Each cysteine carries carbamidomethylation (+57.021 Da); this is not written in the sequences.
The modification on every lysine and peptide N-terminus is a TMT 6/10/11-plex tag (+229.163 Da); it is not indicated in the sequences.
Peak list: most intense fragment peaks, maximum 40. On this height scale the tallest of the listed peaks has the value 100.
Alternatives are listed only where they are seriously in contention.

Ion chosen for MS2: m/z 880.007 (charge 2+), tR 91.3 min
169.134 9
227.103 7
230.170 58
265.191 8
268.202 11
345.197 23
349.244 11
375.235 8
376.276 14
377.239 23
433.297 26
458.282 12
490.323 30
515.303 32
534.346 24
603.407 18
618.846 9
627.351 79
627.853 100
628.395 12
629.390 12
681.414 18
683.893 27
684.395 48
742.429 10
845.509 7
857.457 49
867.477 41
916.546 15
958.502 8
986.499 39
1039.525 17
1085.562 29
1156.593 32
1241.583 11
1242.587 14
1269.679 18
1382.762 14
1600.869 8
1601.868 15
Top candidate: FLIAGGGAPEIELSR
Posterior probability: 90%
Theoretical neutral mass: 1757.9879 Da; Intensity explained: 28%; Bond coverage: 7 of 14; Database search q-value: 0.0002; Observed mass: 1757.999 Da; Residues whose order the peaks leave open: P9-E12, L13-R15
Peak annotations:
169.134 9 n/a
227.103 7 n/a
230.170 58 tag ion
265.191 8 n/a
268.202 11 n/a
345.197 23 n/a
349.244 11 a1
375.235 8 y3
376.276 14 n/a
377.239 23 b1
433.297 26 n/a
458.282 12 n/a
490.323 30 b2
515.303 32 n/a
534.346 24 n/a
603.407 18 b3
618.846 9 n/a
627.351 79 n/a
627.853 100 n/a
628.395 12 n/a
629.390 12 n/a
681.414 18 n/a
683.893 27 n/a
684.395 48 n/a
742.429 10 n/a
845.509 7 b7
857.457 49 n/a
867.477 41 n/a
916.546 15 b8
958.502 8 n/a
986.499 39 n/a
1039.525 17 n/a
1085.562 29 y11
1156.593 32 y12
1241.583 11 n/a
1242.587 14 n/a
1269.679 18 y13
1382.762 14 y14
1600.869 8 n/a
1601.868 15 n/a

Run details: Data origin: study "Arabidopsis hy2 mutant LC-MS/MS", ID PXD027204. The sample material stems from Arabidopsis thaliana. Recorded for this sample: strain: Col-4; material: seedlings; genotype: wild type; medium: half-strength Murashige and Skoog, 1% sucrose, agar; fraction: 5. Proteins were proteolysed with trypsin. Instrument = Orbitrap Fusion Lumos; fragmentation = HCD.